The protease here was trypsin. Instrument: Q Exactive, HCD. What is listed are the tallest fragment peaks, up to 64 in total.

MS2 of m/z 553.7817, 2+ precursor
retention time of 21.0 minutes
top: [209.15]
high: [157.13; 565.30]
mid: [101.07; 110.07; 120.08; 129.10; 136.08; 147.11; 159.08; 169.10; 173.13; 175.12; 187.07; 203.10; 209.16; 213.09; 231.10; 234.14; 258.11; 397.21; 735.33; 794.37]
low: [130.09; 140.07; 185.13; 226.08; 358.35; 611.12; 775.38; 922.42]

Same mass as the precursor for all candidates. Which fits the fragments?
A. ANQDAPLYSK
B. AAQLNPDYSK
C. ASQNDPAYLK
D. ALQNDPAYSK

Best fit: D
The matched b and y ions number 3 for A, 3 for B, 2 for C and 7 for D.

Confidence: high
Peak annotations: Imm-Q 101.07, y1-H2O 129.10, y1-NH3 130.09, Imm-Y 136.08, y1 147.11, a2 157.13, b2 185.13, y2 234.14, y3 397.21, y5 565.30, y7 794.37, y8 922.42